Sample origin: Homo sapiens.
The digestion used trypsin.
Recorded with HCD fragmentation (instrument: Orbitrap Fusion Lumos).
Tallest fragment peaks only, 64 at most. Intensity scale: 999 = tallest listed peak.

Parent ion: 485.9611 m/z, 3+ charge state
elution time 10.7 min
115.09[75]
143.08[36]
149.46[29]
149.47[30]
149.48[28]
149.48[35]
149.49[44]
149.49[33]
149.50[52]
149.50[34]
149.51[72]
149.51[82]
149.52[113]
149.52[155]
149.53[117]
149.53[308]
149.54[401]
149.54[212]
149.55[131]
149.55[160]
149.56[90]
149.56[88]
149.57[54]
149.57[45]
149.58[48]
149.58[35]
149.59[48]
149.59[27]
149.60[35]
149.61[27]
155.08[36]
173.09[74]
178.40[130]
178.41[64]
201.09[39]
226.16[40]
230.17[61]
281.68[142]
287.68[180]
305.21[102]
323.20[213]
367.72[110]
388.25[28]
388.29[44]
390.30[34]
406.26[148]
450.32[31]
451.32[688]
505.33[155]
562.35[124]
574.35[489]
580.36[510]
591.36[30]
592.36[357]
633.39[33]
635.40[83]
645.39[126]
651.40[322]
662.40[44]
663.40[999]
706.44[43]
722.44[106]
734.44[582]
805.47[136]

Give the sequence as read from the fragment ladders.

The precursor at m/z 485.9611 with charge 3+ has a neutral mass of 1454.861 Da.

y series from the C-terminal end, starting value H2O + H+ (19.018):
y1 451.32: +432.30 = K(+304.21)
y2 580.36: +129.04 = E
y3 651.40: +71.04 = A
y4 722.44: +71.04 = A
Whole peptide (MH+) minus the last y ion: 733.43 = unidentified residues

b series from the N-terminal end, starting value H+ (1.007):
b1 406.26: +405.25 = T with the terminal +304.21
b2 505.33: +99.07 = V
b3 592.36: +87.03 = S
b4 663.40: +71.04 = A
b5 734.44: +71.04 = A
b6 805.47: +71.03 = A
From the last b ion up to MH+ less water: 632.39 = unidentified residues

The match is the peptide [TMTpro]-TVSAAAAEK[TMTpro]. Its calculated mass is 1454.859 Da.

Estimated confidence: secure, 99%
What each peak is:
115.09: internal-AA-CO
143.08: internal-AA
173.09: internal-AE-CO
201.09: internal-AE
226.16: y1 2+
281.68: y2-H2O 2+
305.21: whole tag
406.26: b1
451.32: y1
505.33: b2
562.35: y2-H2O
574.35: b3-H2O
580.36: y2
592.36: b3
633.39: y3-H2O
635.40: a4
645.39: b4-H2O
651.40: y3
663.40: b4
706.44: a5
722.44: y4
734.44: b5
805.47: b6